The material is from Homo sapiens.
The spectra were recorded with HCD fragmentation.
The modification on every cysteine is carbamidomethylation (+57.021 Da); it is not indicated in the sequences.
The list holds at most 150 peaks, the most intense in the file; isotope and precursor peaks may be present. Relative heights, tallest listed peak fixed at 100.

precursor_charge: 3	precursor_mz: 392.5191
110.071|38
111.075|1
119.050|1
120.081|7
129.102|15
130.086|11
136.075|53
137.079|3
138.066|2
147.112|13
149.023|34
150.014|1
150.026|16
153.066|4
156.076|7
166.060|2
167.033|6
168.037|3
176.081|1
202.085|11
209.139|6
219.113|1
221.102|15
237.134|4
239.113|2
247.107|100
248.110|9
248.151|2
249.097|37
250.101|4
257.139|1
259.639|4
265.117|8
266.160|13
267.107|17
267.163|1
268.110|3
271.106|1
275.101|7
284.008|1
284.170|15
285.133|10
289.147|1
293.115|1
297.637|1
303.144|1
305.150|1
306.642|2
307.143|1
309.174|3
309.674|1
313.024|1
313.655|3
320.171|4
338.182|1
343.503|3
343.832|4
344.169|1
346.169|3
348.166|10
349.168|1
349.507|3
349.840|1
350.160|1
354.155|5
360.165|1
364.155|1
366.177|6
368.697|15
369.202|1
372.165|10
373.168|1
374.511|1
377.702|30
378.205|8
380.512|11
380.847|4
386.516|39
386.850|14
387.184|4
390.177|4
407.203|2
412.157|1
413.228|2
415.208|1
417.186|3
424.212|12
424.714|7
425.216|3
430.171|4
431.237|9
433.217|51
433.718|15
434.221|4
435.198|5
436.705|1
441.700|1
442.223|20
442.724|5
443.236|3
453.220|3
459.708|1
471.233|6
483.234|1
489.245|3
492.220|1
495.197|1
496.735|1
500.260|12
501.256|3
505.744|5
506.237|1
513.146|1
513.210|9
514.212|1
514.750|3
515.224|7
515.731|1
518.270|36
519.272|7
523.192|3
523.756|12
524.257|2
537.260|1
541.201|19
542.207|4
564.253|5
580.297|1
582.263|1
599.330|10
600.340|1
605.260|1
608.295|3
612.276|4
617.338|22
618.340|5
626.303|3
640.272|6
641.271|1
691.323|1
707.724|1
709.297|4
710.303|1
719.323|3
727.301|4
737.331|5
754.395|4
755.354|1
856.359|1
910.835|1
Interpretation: EYEHVSFHK
Estimated confidence: firm, 99%
Other possibilities: none found
Formula: C54H74N14O16 | Calculated mass: 1174.5407 Da | Precursor error: -4.5 ppm | Protein's organism: Homo sapiens | Observed mass: 1174.535 Da
Fragment assignments: 110.071 is immonium H, 111.075 is immonium H M+1, 120.081 is immonium F, 129.102 is y1-H2O, 130.086 is y1-NH3, 136.075 is immonium Y, 137.079 is immonium Y M+1, 147.112 is y1, 209.139 is internal HV-CO, 237.134 is internal HV, 239.113 is internal EH-CO, 249.097 is internal EH-H2O, 250.101 is internal EH-H2O M+1, 257.139 is internal FH-CO, 259.639 is y4++, 265.117 is a2, 266.160 is y2-H2O, 267.107 is internal EH, 267.163 is y2-H2O M+1, 268.110 is internal EH M+1, 271.106 is b4-H2O++, 275.101 is b2-H2O, 284.170 is y2, 285.133 is internal FH, 293.115 is b2, 309.174 is y5++, 309.674 is y5++ M+1, 348.166 is internal EHV-H2O, 349.168 is internal EHV-H2O M+1, 349.507 is y8+++, 349.840 is y8+++ M+1, 354.155 is internal SFH-H2O, 364.155 is b6-H2O++, 366.177 is internal EHV, 368.697 is y6-H2O++, 369.202 is y6-H2O++ M+1, 372.165 is internal SFH, 373.168 is internal SFH M+1, 377.702 is y6++, 378.205 is y6++ M+1, 386.516 is parent-H2O+++, 386.850 is parent-H2O+++ M+1, 387.184 is parent-H2O+++ M+2, 412.157 is internal YEH-H2O, 413.228 is y3-H2O, 430.171 is internal YEH, 431.237 is y3, 433.217 is y7-H2O++, 433.718 is y7-H2O++ M+1, 434.221 is y7-H2O++ M+2, 442.223 is y7++, 442.724 is y7++ M+1, 471.233 is internal HVSF, 500.260 is y4-H2O, 514.750 is y8-H2O++, 515.224 is b8++, 515.731 is b8++ M+1, 518.270 is y4, 519.272 is y4 M+1, 523.756 is y8++, 524.257 is y8++ M+1, 541.201 is b4-H2O, 542.207 is b4-H2O M+1, 599.330 is y5-H2O, 617.338 is y5, 618.340 is y5 M+1, 640.272 is b5-H2O, 641.271 is b5-H2O M+1, 727.301 is b6-H2O, 754.395 is y6